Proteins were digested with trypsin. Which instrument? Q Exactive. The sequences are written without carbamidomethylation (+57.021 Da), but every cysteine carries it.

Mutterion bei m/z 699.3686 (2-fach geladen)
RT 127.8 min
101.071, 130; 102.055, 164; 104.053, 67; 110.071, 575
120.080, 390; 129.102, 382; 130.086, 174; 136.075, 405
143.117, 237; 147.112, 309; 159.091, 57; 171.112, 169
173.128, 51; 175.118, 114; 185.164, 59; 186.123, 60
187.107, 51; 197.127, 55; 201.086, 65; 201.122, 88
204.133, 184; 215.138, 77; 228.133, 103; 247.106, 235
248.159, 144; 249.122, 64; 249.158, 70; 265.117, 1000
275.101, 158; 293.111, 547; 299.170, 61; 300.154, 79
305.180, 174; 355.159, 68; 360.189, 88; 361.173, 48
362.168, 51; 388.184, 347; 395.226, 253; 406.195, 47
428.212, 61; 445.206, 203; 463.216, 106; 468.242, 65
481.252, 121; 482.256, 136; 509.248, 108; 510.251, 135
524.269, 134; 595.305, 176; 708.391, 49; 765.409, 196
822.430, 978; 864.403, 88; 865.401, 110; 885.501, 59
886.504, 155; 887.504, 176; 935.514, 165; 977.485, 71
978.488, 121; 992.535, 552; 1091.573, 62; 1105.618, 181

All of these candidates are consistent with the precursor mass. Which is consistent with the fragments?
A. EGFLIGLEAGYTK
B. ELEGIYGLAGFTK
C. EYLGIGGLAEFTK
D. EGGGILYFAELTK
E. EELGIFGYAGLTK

C. Count the b and y ions that match: 3 for A, 3 for B, 14 for C, 3 for D and 2 for E.

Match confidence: 0.99
Assignments: y1 = 147.112, y2 = 248.159, y3 = 395.226, y4 = 524.269, y5 = 595.305, y6 = 708.391, y7 = 765.409, y8 = 822.430, y9 = 935.514, y10 = 992.535, y11 = 1105.618, b2 = 293.111, b3 = 406.195, b4 = 463.216, y1-H2O = 129.102, y1-NH3 = 130.086, b2-H2O = 275.101, b3-H2O = 388.184, b4-H2O = 445.206, a1 = 102.055, a2 = 265.117, int. LG-CO = 143.117, int. LG = 171.112, int. AE = 201.086, int. GIG = 228.133, int. FT = 249.122, int. GGLA = 299.170, Imm-F = 120.080, Imm-Y = 136.075